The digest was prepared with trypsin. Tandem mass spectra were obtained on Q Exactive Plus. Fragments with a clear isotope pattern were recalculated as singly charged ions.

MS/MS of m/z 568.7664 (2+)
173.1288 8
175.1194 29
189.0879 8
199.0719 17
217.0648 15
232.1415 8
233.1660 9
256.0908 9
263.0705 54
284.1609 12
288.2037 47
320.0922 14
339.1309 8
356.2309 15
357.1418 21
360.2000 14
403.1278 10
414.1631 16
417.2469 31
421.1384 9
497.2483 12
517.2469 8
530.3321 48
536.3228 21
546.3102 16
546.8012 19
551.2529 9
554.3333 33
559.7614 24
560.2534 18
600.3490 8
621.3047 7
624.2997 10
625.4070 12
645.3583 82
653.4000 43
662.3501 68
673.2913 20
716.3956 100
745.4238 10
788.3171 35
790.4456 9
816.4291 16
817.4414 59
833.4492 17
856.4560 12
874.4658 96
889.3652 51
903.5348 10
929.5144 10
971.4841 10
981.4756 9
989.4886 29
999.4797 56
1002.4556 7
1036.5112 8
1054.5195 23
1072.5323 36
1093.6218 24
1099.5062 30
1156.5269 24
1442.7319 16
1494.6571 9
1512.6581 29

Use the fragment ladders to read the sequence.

Charge 2+ and m/z 568.7664 put the neutral mass of the precursor at 1135.518 Da.

y series, read from the C-terminus, beginning at water plus a proton (19.018):
y1 175.1194: +156.1016 = R
y2 288.2037: +113.0843 = L/I
y3 417.2469: +129.0432 = E
y4 530.3321: +113.0852 = L/I
y5 645.3583: +115.0262 = D
y6 716.3956: +71.0373 = A
y7 817.4414: +101.0458 = T
y8 874.4658: +57.0244 = G
y9 989.4886: +115.0228 = D
End of the y ladder to MH+: 147.04 = M(+15.99)

b series read N-terminus first; origin at a proton (1.007):
b2 263.0705: +262.0632 = a gap that fits D + M(+15.99), or M + M (order open)
b3 320.0922: +57.0217 = G
b4 421.1384: +101.0462 = T

Record: peptide M[+15.9949]DGTADIEIR, matched; mass 1135.518 Da, calculated. Note that the steps do not separate L from I.

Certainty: very high, 99%
Peak annotations: y1 = 175.1194 | y2 = 288.2037 | y3 = 417.2469 | y4 = 530.3321 | y5 = 645.3583 | y6 = 716.3956 | y7 = 817.4414 | y8 = 874.4658 | y9 = 989.4886 | b2 = 263.0705 | b3 = 320.0922 | b4 = 421.1384 | y8-H2O = 856.4560 | y9-H2O = 971.4841 | b2-CH4SO = 199.0719 | b4-CH4SO = 357.1418 | b4-H2O = 403.1278 | prec-H2O++ = 559.7614 | prec-NH3++ = 560.2534